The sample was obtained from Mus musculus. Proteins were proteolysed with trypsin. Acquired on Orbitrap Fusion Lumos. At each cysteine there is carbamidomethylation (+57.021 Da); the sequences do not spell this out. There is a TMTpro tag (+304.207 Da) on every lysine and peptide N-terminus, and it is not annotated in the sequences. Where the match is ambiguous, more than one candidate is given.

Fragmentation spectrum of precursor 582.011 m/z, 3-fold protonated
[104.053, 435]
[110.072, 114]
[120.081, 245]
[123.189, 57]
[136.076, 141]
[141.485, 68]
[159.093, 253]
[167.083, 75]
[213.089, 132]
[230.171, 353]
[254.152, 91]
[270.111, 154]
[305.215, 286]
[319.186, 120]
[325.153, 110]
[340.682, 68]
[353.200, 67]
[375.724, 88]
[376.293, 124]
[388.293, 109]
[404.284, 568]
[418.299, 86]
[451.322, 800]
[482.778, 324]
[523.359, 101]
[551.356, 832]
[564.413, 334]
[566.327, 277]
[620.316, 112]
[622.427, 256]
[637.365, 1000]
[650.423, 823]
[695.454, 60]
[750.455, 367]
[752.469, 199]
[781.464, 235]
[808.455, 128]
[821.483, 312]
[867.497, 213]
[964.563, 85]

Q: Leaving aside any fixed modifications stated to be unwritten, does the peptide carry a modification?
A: No, there is none to report.

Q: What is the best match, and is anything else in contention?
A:
1) VFVMPNGMLK (0.99)

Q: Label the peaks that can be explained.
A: 104.05 = immonium M; 120.08 = immonium F; 305.22 = intact tag; 376.29 = a1; 404.28 = b1; 451.32 = y1; 523.36 = a2; 551.36 = b2; 564.41 = y2; 622.43 = a3; 650.42 = b3; 695.45 = y3; 752.47 = y4; 781.46 = b4

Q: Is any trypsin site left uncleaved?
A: None.

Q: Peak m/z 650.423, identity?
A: The peak at m/z 650.423 comes from b3, that is, the first 3 residues (VFV), charge 1+.

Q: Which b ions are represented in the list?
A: b1, b2, b3 and b4.

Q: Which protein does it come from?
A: Proteasome activator complex subunit 3 (Psme3, P61290), residues 101 to 110.